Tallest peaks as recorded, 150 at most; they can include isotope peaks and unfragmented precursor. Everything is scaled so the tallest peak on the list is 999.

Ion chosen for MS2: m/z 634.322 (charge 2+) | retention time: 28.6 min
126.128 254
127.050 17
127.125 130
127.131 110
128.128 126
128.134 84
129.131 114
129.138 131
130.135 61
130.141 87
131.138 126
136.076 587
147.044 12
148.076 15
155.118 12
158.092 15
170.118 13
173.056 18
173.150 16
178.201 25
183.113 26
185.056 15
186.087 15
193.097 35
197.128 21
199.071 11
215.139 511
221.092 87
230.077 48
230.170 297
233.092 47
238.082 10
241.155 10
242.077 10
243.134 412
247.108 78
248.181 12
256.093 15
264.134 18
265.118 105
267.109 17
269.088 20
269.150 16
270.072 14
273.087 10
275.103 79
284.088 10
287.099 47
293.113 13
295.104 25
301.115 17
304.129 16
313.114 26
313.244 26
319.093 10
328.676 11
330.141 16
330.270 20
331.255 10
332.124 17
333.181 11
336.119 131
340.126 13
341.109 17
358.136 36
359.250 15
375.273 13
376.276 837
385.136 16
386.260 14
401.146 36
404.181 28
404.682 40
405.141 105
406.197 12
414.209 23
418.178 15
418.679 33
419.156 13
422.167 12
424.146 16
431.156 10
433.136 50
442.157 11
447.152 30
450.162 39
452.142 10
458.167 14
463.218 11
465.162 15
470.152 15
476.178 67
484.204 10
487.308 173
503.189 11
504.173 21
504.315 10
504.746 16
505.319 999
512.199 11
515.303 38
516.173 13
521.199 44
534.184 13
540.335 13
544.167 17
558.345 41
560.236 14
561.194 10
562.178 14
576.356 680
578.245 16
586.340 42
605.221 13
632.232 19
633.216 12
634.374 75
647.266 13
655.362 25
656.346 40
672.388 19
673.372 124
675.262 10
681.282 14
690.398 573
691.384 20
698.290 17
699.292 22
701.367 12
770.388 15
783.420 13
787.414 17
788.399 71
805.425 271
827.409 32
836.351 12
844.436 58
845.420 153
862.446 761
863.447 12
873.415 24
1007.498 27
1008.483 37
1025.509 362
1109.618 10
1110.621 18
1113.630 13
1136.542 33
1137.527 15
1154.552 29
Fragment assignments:
126.128 → reporter ion
127.125 → reporter ion
127.131 → reporter ion
128.128 → reporter ion
128.134 → reporter ion
129.131 → reporter ion
129.138 → reporter ion
130.135 → reporter ion
130.141 → reporter ion
131.138 → reporter ion
136.076 → immonium Y
158.092 → internal NA-CO
173.056 → internal GD
186.087 → internal NA
193.097 → internal YG-CO
215.139 → a2+
221.092 → internal YG
230.077 → internal DN
230.170 → cleaved tag
243.134 → b2+
265.118 → internal EY-CO
275.103 → internal EY-H2O
287.099 → internal GDN
293.113 → internal EY
301.115 → internal DNA
336.119 → internal YGD
358.136 → internal GDNA
359.250 → y1-NH3+
376.276 → y1+
406.197 → b3+
450.162 → internal YGDN
463.218 → b4+
465.162 → internal EYGD
487.308 → y2-H2O+
504.746 → y7-NH3++
505.319 → y2+
558.345 → y3-H2O+
560.236 → b5-H2O+
576.356 → y3+
578.245 → b5+
672.388 → y4-H2O+
673.372 → y4-NH3+
675.262 → b6-NH3+
690.398 → y4+
787.414 → y5-H2O+
788.399 → y5-NH3+
805.425 → y5+
844.436 → y6-H2O+
845.420 → y6-NH3+
862.446 → y6+
863.447 → y6+ 13C
1007.498 → y7-H2O+
1008.483 → y7-NH3+
1025.509 → y7+
1136.542 → y8-H2O+
1137.527 → y8-NH3+
1154.552 → y8+
Candidate peptides:
- LEYGDNAEK[+229.1629] (0.99)
Monoisotopic mass: 1266.6295 Da
Share of listed intensity explained: 82%
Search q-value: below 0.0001
Protein's organism: Mus musculus
Precursor neutral mass: 1266.629 Da
Stretches of unproven order: none

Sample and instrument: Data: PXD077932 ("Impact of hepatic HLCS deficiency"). Organism: Mus musculus. Proteolytic enzyme: trypsin. MS/MS on Orbitrap Fusion Lumos, fragmentation by HCD.